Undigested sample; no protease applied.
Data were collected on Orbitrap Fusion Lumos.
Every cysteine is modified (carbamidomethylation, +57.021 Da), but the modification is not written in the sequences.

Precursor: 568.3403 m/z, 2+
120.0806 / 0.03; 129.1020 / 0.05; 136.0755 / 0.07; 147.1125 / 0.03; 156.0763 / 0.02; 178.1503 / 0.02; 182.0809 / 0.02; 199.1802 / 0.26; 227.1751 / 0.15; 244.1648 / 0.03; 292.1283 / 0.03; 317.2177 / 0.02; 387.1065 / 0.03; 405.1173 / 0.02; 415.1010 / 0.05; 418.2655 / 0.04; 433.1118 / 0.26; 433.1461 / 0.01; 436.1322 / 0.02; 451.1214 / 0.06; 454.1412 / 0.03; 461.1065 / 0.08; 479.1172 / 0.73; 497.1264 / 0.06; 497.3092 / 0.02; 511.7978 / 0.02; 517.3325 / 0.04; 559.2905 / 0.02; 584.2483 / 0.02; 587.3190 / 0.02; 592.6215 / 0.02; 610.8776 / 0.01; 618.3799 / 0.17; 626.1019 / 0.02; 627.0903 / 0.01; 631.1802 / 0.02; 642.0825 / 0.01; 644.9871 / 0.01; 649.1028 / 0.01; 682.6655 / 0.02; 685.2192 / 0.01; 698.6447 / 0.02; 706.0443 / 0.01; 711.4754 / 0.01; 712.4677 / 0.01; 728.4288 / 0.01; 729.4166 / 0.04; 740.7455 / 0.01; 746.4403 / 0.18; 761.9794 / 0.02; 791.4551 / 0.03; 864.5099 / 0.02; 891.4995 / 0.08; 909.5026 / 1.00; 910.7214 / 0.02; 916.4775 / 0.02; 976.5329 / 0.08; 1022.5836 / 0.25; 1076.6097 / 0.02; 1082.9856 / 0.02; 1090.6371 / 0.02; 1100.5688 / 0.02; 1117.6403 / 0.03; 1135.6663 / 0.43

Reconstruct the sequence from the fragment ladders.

Precursor record: m/z 568.3403 | charge 2+ | neutral mass 1134.666 Da.

Take water plus a proton (19.018) as the start and read the y series from the C-terminus:
y1 147.1125: +128.0947 = K
y3 317.2177: +170.1052 = a gap that may be A + V, or G + L/I (this step gives no order)
y4 418.2655: +101.0478 = T
y5 517.3325: +99.0670 = V
y6 618.3799: +101.0474 = T
y7 746.4403: +128.0604 = Q
y8 909.5026: +163.0623 = Y
y9 1022.5836: +113.0810 = L/I
From the end of the y ladder to the whole peptide (MH+): 113.09 = L/I

Sequence with mass gaps: LLYQTVT[gap 170.1052]K. Leu and Ile weigh the same, so both are written L.

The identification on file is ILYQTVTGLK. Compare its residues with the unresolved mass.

GL accounts for the 170.1052 gap (calc. 170.106).
Its calculated mass is 1134.665 Da, and the precursor gives 1134.666.

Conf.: secure, 99%
Annotation: 129.10 y1-H2O, 136.08 immonium Y, 147.11 y1, 199.18 a2, 227.18 b2, 292.13 internal-YQ, 317.22 y3, 418.27 y4, 511.80 y9++, 517.33 y5, 618.38 y6, 728.43 y7-H2O, 729.42 y7-NH3, 746.44 y7, 891.50 y8-H2O, 909.50 y8, 1022.58 y9, 1135.67 prec